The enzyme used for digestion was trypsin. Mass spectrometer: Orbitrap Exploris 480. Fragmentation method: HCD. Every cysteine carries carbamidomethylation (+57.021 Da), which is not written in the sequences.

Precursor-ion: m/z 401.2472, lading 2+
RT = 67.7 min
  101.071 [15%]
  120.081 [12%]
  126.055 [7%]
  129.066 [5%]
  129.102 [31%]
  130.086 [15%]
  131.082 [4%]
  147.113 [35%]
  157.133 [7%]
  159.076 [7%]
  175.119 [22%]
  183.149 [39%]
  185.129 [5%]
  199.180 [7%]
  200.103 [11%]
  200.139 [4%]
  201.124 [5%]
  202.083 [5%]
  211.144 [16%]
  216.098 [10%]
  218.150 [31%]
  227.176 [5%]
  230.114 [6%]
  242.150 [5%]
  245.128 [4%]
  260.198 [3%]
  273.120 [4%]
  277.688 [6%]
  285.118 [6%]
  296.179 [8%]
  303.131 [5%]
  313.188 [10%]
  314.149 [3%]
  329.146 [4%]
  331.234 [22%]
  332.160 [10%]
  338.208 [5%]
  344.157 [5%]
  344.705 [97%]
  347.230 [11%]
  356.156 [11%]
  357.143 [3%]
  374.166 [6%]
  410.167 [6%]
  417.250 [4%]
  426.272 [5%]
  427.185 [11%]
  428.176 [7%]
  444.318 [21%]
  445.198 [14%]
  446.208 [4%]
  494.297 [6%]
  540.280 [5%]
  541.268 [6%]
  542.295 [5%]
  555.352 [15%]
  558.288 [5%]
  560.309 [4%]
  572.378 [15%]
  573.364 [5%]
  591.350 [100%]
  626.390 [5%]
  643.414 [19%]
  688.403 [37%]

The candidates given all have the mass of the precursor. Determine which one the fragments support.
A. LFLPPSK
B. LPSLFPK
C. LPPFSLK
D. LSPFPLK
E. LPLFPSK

C.

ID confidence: 99%
Interpreted peaks:
147.11: y1
260.20: y2
347.23: y3
494.30: y4
591.35: y5
296.18: y5++
688.40: y6
344.71: y6++
211.14: b2
542.30: b5
129.10: y1-H2O
130.09: y1-NH3
183.15: a2
201.12: SL internal
245.13: PF internal
314.15: PFS-H2O internal
332.16: PFS internal
120.08: imm F
Further peaks fit a co-eluting peptide: TNSAALAQILAK, charge 3, m/z 400.90; its peaks: b2 216.10, y2 218.15, b3 303.13, y3 331.23, b4 374.17, y4 444.32, b6 558.29, y5 572.38, y6 643.41